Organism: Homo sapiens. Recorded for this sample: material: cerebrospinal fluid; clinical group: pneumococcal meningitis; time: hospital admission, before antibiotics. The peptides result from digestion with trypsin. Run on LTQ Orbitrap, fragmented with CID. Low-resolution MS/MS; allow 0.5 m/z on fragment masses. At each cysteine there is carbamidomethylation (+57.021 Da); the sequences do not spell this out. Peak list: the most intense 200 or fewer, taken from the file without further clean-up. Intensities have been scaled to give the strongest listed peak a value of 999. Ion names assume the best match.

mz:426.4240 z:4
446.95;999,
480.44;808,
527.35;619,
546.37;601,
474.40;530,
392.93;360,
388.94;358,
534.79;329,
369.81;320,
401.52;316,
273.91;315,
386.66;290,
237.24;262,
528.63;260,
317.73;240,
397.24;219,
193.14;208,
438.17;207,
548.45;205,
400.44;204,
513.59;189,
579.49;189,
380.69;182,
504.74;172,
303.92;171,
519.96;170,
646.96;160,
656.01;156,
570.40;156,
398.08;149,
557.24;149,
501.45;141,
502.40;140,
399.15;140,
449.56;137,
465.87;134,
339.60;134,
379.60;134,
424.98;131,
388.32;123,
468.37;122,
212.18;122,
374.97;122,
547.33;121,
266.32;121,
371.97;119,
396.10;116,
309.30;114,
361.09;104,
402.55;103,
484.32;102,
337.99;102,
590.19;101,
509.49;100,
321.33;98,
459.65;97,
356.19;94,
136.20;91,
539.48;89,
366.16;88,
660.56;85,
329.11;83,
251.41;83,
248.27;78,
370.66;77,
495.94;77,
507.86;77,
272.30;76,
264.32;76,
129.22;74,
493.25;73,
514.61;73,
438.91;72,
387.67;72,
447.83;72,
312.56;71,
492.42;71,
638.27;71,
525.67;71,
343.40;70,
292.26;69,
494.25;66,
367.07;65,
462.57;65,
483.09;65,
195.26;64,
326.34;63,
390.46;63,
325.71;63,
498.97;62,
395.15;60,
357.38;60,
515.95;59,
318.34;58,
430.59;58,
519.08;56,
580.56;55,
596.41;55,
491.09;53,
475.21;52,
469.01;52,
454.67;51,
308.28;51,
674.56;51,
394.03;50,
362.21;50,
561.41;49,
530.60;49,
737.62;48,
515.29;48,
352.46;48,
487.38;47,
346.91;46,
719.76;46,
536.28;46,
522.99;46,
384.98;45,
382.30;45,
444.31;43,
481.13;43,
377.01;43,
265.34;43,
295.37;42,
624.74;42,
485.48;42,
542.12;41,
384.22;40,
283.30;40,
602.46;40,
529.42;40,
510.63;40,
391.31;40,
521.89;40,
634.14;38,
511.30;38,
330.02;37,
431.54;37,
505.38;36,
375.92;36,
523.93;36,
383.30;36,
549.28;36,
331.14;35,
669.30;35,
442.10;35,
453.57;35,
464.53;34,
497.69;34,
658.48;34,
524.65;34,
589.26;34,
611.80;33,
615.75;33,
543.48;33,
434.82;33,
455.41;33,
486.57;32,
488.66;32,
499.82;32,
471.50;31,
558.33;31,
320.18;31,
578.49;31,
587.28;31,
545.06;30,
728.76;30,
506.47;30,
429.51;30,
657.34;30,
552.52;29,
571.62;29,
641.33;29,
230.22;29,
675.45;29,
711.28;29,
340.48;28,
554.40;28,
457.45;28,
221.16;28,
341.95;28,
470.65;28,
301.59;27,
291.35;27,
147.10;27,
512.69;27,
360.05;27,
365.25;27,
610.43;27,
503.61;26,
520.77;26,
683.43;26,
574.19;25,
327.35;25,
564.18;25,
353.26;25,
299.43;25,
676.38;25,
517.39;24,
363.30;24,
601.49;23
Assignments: -
Interpretation: none found
Observed mass: 1701.667 Da